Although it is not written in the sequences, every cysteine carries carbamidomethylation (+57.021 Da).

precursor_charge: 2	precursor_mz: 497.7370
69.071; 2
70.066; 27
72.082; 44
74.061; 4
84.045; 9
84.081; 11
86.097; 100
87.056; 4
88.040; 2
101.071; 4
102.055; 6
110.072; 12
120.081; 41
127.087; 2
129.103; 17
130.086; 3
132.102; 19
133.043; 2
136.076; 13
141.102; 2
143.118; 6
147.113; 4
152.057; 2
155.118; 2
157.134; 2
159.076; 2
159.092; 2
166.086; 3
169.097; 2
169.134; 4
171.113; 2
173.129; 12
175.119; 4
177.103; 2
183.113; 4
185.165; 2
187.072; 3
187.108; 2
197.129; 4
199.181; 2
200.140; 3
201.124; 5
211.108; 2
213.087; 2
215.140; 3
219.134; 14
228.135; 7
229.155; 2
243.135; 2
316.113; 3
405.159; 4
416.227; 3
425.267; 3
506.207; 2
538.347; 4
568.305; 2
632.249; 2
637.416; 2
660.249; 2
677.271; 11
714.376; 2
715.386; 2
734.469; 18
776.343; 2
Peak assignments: y(1) (132.102) | y(2) (219.134) | b(3) (405.159) | b(4) (506.207) | b(6) (677.271) | b(7) (776.343) | y(2)-18 (201.124) | b(6)-17 (660.249) | a(1) (133.043) | internal TG (159.076) | internal VS-18 (169.097) | internal VS (187.108) | imm P (70.066) | imm V (72.082) | imm T (74.061) | imm L/I (86.097) | imm N (87.056) | imm F (120.081)
Potential peptides:
1. CPFTGNVSI, very high
Modified residues: only the fixed ones; Bond coverage: 5 of 8; Measured neutral mass: 993.459 Da; Stretches of unproven order: C1-F3, G5-N6

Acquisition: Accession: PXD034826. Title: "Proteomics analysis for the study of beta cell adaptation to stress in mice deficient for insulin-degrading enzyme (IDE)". The sample under study is from Mus musculus. Experimental condition: strain: NOD; material: pancreatic islets. Proteolytic enzyme: trypsin. Run on timsTOF. Peaks come from MaxQuant's processed lists, in which most multiply charged fragments are given as 1+.